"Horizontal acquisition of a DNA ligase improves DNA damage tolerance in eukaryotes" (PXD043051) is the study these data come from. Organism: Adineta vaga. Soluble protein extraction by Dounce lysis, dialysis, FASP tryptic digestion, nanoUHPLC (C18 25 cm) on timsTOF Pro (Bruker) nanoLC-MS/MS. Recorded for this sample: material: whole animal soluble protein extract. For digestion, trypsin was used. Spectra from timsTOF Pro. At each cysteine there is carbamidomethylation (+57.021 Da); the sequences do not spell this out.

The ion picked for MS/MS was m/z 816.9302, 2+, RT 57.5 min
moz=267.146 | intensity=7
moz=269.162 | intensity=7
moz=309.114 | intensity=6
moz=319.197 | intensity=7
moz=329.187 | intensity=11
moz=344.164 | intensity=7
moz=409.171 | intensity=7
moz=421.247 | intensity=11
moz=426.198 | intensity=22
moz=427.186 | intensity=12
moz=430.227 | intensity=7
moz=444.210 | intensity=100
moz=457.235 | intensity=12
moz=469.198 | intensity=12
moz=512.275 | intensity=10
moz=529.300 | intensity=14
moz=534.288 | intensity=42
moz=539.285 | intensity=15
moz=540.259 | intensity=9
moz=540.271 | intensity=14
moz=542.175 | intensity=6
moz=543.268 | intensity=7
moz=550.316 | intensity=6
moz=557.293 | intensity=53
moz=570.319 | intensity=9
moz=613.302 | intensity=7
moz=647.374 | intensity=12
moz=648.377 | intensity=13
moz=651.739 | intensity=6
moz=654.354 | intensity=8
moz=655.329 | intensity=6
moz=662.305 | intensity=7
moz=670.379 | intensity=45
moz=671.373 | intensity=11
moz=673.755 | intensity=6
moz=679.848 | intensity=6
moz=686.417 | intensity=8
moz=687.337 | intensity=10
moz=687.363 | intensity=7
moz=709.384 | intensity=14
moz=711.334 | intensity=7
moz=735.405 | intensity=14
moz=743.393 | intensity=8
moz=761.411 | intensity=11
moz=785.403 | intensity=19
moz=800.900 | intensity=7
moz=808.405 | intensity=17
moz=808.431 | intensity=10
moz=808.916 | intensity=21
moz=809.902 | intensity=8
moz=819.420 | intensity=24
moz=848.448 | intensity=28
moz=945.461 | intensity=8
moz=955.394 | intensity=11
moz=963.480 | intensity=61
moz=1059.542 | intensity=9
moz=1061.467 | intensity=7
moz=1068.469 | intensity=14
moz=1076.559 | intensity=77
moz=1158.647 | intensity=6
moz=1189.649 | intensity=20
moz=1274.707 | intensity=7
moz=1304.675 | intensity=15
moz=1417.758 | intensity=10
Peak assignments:
  319.197 y3
  329.187 b3
  426.198 b4-H2O
  427.186 b4-NH3
  430.227 y4-NH3
  444.210 b4
  529.300 a5
  534.288 y5
  539.285 b5-H2O
  540.271 b5-NH3
  557.293 b5
  647.374 y6
  670.379 b6
  743.393 y7-H2O
  761.411 y7
  785.403 b7
  808.405 precursor-NH3^2
  848.448 y8
  945.461 y9-H2O
  963.480 y9
  1059.542 y10-NH3
  1076.559 y10
  1189.649 y11
  1304.675 y12
Leading candidate: INTDILDSNISQTAK - 98%
PTMs: none; Calculated mass: 1631.8366 Da; Measured neutral mass: 1631.846 Da; Residues the ladder does not order: I1-T3, S11-Q12, T13-K15